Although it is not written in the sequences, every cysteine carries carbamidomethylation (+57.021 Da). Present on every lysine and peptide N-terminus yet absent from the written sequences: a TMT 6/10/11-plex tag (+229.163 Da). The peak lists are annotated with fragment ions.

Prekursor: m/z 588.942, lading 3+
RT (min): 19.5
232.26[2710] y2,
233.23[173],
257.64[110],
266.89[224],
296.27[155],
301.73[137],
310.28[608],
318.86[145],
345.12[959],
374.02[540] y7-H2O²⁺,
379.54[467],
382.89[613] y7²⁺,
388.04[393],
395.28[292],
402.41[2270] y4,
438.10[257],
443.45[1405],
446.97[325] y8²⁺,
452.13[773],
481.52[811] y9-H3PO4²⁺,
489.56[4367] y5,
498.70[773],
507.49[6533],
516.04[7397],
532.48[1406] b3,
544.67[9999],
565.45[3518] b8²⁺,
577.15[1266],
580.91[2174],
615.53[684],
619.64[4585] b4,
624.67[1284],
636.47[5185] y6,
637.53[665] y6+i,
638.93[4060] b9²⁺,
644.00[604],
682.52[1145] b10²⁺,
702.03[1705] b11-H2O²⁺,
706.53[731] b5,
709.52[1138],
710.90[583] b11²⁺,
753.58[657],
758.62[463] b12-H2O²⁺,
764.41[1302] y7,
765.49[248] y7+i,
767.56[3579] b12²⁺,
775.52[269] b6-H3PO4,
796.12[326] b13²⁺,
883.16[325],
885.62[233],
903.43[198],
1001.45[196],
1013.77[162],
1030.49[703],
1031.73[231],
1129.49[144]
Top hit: SSQSSS[Phospho]QQFSGIGR, medium or SSQSS[Phospho]SQQFSGIGR, very low
Protein: Probable ATP-dependent RNA helicase DDX17 (DDX17, Q92841)
Position in protein: 671-684
Species: Homo sapiens

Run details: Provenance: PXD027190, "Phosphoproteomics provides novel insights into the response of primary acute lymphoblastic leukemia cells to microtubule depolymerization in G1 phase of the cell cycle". The sample comes from Homo sapiens. Experimental condition: strain: ALL-5 primary acute lymphoblastic leukemia cells; material: cells (G1 phase, elutriated); health: acute lymphoblastic leukemia; medium: Iscove's Modified Dulbecco's Medium with supplements; extract: phosphopeptide enriched (TiO2 and Fe-NTA). Protein digestion was performed with trypsin. Instrument: Orbitrap Fusion Lumos. Fragment m/z values are accurate only to about 0.5.